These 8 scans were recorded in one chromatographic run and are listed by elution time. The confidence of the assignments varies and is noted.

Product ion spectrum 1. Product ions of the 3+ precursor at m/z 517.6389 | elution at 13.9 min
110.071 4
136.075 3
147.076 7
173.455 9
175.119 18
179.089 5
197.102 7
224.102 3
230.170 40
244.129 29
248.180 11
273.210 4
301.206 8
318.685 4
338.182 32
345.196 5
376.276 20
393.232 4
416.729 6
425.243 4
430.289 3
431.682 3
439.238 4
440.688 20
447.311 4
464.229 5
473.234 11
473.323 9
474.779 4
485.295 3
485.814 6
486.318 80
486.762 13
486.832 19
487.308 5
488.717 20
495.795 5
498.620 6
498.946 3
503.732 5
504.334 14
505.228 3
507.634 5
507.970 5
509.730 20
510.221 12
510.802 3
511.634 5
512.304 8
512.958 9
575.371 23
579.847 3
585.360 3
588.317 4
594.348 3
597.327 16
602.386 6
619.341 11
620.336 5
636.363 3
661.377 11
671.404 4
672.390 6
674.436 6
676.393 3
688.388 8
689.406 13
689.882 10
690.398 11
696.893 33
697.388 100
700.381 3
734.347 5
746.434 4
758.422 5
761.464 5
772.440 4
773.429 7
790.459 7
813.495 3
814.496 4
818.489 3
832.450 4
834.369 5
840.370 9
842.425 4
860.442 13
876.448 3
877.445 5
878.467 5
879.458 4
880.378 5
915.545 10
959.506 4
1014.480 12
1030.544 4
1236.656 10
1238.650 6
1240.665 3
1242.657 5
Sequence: (+229.16)-YSRPGSVAQK(+229.16) (very strong)
Precursor mass error: -2.2 ppm; Observed mass: 1549.895 Da; Stretches of unproven order: S2-R3
Peak annotations: 136.075 -> imm. Y, 230.170 -> whole tag, 318.685 -> b3^2+, 376.276 -> y1, 393.232 -> b1, 439.238 -> b6^2+, 487.308 -> y2-NH3, 504.334 -> y2, 511.634 -> precursor-H2O^3+, 575.371 -> y3, 579.847 -> y9^2+, 588.317 -> b9^2+, 619.341 -> b3-NH3, 636.363 -> b3, 674.436 -> y4, 761.464 -> y5, 772.440 -> b5-H2O, 818.489 -> y6, 860.442 -> b6-NH3, 915.545 -> y7, 959.506 -> b7-NH3, 1030.544 -> b8-NH3

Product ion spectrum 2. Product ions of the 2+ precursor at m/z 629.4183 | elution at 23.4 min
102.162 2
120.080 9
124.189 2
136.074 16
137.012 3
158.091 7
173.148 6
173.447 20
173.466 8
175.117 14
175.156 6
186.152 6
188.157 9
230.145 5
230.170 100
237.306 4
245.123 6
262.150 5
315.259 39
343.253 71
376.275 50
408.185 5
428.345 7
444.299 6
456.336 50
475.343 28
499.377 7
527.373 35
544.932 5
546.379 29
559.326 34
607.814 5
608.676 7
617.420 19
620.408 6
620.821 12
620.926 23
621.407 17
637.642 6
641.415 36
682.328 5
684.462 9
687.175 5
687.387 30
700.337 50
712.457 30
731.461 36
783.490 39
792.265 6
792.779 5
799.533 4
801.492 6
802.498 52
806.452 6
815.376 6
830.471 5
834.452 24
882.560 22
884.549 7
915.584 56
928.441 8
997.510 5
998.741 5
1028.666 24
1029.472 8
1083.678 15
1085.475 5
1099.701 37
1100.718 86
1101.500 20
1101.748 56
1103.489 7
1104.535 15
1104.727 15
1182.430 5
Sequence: (+229.16)-LLANAAVK(+229.16) (very strong)
Precursor mass error: -0.1 ppm; Observed mass: 1256.822 Da; Stretches of unproven order: none
Peak annotations: 230.170 -> whole tag, 315.259 -> a1, 343.253 -> b1, 376.275 -> y1, 428.345 -> a2, 456.336 -> b2, 475.343 -> y2, 499.377 -> a3, 527.373 -> b3, 546.379 -> y3, 617.420 -> y4, 620.408 -> precursor-H2O^2+, 641.415 -> b4, 684.462 -> a5, 712.457 -> b5, 731.461 -> y5, 783.490 -> b6, 802.498 -> y6, 882.560 -> b7, 915.584 -> y7
Probably mixed in: (+229.16)-TLDQFYSR [z=2] - 175.117 -> y1, 262.150 -> y2, 444.299 -> b2, 559.326 -> b3, 687.387 -> b4, 700.337 -> y5, 834.452 -> b5, 997.510 -> b6

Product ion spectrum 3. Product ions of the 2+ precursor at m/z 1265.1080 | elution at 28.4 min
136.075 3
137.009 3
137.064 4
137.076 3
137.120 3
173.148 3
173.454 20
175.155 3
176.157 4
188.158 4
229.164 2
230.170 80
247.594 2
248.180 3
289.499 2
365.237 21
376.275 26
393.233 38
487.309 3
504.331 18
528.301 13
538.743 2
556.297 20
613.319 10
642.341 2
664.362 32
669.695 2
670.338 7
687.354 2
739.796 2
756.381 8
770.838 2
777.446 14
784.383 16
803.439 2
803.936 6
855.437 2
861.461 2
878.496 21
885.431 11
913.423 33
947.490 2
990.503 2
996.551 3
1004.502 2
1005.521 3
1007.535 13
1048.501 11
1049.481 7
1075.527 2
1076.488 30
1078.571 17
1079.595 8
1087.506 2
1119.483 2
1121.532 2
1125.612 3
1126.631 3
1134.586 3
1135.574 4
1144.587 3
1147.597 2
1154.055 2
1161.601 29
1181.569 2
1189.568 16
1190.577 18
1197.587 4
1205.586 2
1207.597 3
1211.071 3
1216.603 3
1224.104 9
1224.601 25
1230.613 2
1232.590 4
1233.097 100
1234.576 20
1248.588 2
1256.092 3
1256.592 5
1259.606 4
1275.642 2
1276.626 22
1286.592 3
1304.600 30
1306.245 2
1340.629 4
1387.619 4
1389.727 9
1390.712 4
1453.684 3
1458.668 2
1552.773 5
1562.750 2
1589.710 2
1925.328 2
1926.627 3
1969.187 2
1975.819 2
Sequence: (+229.16)-YYGGNEYIDM(+15.99)AETLC(+57.02)QK(+229.16) (very strong)
Precursor mass error: +1.8 ppm; Observed mass: 2528.201 Da; Stretches of unproven order: none
Peak annotations: 136.075 -> imm. Y, 230.170 -> whole tag, 365.237 -> a1, 376.275 -> y1, 393.233 -> b1, 487.309 -> y2-NH3, 504.331 -> y2, 528.301 -> a2, 556.297 -> b2, 613.319 -> b3, 642.341 -> a4, 664.362 -> y3, 670.338 -> b4, 756.381 -> a5, 777.446 -> y4, 784.383 -> b5, 861.461 -> y5-NH3, 878.496 -> y5, 885.431 -> a6, 913.423 -> b6, 990.503 -> y6-NH3, 1007.535 -> y6, 1076.488 -> b7, 1078.571 -> y7, 1189.568 -> b8, 1190.577 -> b8 isotope, 1207.597 -> y8-H2O, 1233.097 -> precursor-CH4SO^2+, 1256.092 -> precursor-H2O^2+, 1256.592 -> precursor-NH3^2+, 1286.592 -> b9-H2O, 1304.600 -> b9, 1340.629 -> y9, 1389.727 -> y10-CH4SO, 1458.668 -> b11-CH4SO, 1552.773 -> y11-CH4SO

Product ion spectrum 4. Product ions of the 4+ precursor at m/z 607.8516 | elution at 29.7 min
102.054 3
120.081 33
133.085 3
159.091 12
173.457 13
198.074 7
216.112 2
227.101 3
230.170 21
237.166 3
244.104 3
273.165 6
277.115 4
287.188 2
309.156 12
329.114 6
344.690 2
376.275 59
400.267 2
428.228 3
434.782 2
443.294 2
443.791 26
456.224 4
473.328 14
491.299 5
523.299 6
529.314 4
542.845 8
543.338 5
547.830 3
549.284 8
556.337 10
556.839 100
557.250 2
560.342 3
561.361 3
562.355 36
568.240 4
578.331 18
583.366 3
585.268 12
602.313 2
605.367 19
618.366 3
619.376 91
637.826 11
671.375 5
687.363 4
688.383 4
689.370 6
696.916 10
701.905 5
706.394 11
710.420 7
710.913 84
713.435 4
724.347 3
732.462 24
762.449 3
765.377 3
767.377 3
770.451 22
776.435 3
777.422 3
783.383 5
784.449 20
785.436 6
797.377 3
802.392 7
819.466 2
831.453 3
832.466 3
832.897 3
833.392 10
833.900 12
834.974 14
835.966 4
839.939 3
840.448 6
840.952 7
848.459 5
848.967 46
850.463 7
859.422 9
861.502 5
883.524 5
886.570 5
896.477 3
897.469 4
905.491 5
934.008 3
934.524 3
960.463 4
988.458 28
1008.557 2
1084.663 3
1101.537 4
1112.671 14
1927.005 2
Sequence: (+229.16)-GIEK(+229.16)PEPPNFEIGWK(+229.16) (very strong)
Precursor mass error: +0.1 ppm; Species: Arabidopsis thaliana; Observed mass: 2427.377 Da; Stretches of unproven order: I2-E3, P5-E6, P8-N9
Peak annotations: 102.054 -> imm. E, 120.081 -> imm. F, 159.091 -> imm. W, 227.101 -> int PE, 230.170 -> whole tag, 273.165 -> y2-NH3^2+, 287.188 -> b1, 309.156 -> int PPN, 376.275 -> y1, 434.782 -> b4-H2O^2+, 443.791 -> b4^2+, 456.224 -> int PPNF, 529.314 -> b3, 547.830 -> b6-H2O^2+, 556.839 -> b6^2+, 562.355 -> y2, 585.268 -> int PPNFE, 605.367 -> b7^2+, 619.376 -> y3, 701.905 -> b9-H2O^2+, 710.913 -> b9^2+, 732.462 -> y4, 784.449 -> b10^2+, 840.448 -> b11-NH3^2+, 840.952 -> b11-NH3^2+ isotope, 848.967 -> b11^2+, 861.502 -> y5, 886.570 -> b4, 1112.671 -> b6

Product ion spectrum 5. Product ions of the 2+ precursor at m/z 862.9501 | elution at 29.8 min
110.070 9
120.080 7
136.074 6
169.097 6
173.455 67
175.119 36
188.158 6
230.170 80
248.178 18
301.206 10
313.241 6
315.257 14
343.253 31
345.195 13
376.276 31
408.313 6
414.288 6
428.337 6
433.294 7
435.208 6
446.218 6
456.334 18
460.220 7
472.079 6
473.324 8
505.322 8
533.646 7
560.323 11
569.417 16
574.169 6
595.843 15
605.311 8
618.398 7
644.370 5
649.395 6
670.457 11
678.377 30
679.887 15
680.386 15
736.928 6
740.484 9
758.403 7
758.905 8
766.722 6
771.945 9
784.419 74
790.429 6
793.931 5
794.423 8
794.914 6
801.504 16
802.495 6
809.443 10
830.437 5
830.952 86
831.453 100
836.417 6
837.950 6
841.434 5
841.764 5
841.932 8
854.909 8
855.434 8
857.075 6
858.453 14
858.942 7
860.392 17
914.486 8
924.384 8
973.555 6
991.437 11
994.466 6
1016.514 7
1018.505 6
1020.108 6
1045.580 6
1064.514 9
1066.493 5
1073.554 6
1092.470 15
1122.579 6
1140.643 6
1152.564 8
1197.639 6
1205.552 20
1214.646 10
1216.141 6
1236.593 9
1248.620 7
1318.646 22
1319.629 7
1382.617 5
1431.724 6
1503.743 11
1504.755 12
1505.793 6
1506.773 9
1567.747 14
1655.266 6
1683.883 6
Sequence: (+229.16)-LILTMPASMSM(+15.99)ER (weak) or (+229.16)-LILTMPASM(+15.99)SMER (weak)
Too few site-determining ions to place the modification firmly.
Observed mass: 1723.886 Da
Peak annotations for the leading candidate: 175.119 -> y1, 230.170 -> whole tag, 315.257 -> a1, 343.253 -> b1, 428.337 -> a2, 456.334 -> b2, 569.417 -> b3, 801.504 -> b5, 860.392 -> y8-CH4SO, 924.384 -> y8, 1092.470 -> y10-CH4SO, 1205.552 -> y11-CH4SO, 1318.646 -> y12-CH4SO

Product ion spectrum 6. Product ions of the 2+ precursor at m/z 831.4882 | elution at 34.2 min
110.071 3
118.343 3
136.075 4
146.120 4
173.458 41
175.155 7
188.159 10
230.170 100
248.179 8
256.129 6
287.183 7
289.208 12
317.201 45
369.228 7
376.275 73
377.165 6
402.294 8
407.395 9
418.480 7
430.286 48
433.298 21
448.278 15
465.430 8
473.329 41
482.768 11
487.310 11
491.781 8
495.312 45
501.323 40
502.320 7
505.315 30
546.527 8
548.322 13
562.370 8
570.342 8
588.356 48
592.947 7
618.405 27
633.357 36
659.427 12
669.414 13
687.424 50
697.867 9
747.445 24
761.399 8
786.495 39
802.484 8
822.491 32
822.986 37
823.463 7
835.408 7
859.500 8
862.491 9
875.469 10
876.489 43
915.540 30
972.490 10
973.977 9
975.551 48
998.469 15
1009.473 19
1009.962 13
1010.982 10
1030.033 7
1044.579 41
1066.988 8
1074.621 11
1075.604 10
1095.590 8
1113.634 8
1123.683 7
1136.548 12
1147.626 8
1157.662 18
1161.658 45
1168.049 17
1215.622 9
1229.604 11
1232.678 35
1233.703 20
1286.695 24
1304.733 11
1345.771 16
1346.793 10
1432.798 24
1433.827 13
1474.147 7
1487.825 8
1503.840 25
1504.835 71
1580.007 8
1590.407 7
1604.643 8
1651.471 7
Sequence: (+229.16)-SLASVVEELEK(+229.16) (very strong)
Precursor mass error: -2.1 ppm; Observed mass: 1660.962 Da; Stretches of unproven order: none
Peak annotations: 230.170 -> whole tag, 289.208 -> a1, 317.201 -> b1, 376.275 -> y1, 402.294 -> a2, 430.286 -> b2, 473.329 -> a3, 487.310 -> y2-H2O, 501.323 -> b3, 505.315 -> y2, 570.342 -> b4-H2O, 588.356 -> b4, 618.405 -> y3, 659.427 -> a5, 669.414 -> b5-H2O, 687.424 -> b5, 747.445 -> y4, 786.495 -> b6, 822.491 -> precursor-H2O^2+, 822.986 -> precursor-NH3^2+, 876.489 -> y5, 915.540 -> b7, 975.551 -> y6, 1044.579 -> b8, 1074.621 -> y7, 1157.662 -> b9, 1161.658 -> y8, 1232.678 -> y9, 1286.695 -> b10, 1345.771 -> y10

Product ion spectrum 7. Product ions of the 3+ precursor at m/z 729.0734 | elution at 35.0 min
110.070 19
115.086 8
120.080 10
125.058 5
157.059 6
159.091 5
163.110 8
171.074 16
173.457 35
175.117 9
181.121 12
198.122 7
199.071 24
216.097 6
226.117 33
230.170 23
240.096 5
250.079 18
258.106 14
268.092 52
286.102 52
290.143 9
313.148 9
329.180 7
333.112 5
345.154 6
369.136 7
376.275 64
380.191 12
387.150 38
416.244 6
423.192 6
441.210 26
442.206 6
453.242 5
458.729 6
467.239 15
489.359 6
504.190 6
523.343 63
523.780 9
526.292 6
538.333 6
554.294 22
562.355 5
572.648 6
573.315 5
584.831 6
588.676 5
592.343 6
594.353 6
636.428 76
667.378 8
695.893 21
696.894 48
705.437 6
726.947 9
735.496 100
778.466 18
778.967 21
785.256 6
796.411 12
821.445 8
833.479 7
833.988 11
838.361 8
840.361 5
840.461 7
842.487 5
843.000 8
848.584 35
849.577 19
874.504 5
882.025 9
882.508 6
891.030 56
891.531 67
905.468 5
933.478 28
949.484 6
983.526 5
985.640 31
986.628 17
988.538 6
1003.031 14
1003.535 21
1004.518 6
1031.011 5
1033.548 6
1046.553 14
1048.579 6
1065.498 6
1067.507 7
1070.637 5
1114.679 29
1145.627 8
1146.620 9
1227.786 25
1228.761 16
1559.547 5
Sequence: (+42.01)-SSSTPQSQIIEHIVLFK(+229.16) (very strong)
Precursor mass error: -0.4 ppm; Observed mass: 2184.198 Da; Stretches of unproven order: S1-T4, P5-Q6, S7-I10
Peak annotations: 110.070 -> imm. H, 120.080 -> imm. F, 198.122 -> int PQ-CO, 199.071 -> b2-H2O, 216.097 -> int QS, 226.117 -> int PQ, 230.170 -> whole tag, 286.102 -> b3-H2O, 313.148 -> int PQS, 329.180 -> int SQI, 376.275 -> y1, 380.191 -> int IEH, 387.150 -> b4-H2O, 441.210 -> int PQSQ, 523.343 -> y2, 554.294 -> int PQSQI, 636.428 -> y3, 667.378 -> int PQSQII, 735.496 -> y4, 778.466 -> y11^2+, 778.967 -> y11^2+ isotope, 833.988 -> y12-NH3^2+, 848.584 -> y5, 882.025 -> y13-H2O^2+, 882.508 -> y13-NH3^2+, 891.030 -> y13^2+, 891.531 -> y13^2+ isotope, 905.468 -> b16^2+, 985.640 -> y6, 1114.679 -> y7

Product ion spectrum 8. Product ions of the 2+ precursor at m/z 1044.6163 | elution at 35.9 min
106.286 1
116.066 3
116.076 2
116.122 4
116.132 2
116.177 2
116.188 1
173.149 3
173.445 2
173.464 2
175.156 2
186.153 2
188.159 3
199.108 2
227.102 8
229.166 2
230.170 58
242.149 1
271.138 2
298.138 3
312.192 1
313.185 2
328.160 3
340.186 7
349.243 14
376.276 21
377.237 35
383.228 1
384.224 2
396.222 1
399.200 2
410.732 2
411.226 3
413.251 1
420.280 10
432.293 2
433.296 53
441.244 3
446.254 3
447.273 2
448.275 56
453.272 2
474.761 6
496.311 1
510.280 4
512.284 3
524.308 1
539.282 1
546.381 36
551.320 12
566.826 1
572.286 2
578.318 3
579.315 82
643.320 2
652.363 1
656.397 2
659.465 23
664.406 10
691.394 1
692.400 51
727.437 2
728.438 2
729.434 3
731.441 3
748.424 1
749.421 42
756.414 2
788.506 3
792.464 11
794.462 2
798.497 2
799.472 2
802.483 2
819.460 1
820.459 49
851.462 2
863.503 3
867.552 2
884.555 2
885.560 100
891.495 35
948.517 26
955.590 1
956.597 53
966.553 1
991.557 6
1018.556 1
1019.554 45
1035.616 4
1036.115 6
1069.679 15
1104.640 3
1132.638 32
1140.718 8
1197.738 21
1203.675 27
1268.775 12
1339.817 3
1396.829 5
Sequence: (+229.16)-FAMLGAAGAIAPEILGK(+229.16) (very strong)
Precursor mass error: -1.8 ppm; Observed mass: 2087.218 Da; Stretches of unproven order: none
Peak annotations: 199.108 -> int PE-CO, 227.102 -> int PE, 230.170 -> whole tag, 242.149 -> int LGA, 271.138 -> int AAGA, 298.138 -> int APE, 313.185 -> int LGAA, 340.186 -> int PEI, 349.243 -> a1, 376.276 -> y1, 377.237 -> b1, 411.226 -> int IAPE, 420.280 -> a2, 433.296 -> y2, 448.275 -> b2, 453.272 -> int PEIL, 546.381 -> y3, 551.320 -> a3, 579.315 -> b3, 659.465 -> y4, 664.406 -> a4, 692.400 -> b4, 749.421 -> b5, 788.506 -> y5, 792.464 -> a6, 820.459 -> b6, 863.503 -> a7, 867.552 -> y6-H2O, 885.560 -> y6, 891.495 -> b7, 948.517 -> b8, 956.597 -> y7, 991.557 -> a9, 1019.554 -> b9, 1035.616 -> precursor-H2O^2+, 1036.115 -> precursor-H2O^2+ isotope, 1069.679 -> y8, 1104.640 -> a10, 1132.638 -> b10, 1140.718 -> y9, 1197.738 -> y10, 1203.675 -> b11, 1268.775 -> y11, 1339.817 -> y12, 1396.829 -> y13

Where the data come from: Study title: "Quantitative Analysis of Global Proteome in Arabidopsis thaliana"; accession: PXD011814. Organism: Arabidopsis thaliana. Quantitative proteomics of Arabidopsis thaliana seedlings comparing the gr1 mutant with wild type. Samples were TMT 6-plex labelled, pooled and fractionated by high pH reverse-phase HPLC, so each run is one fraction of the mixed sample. Proteolytic enzyme: trypsin. Which instrument and fragmentation? Q Exactive and HCD.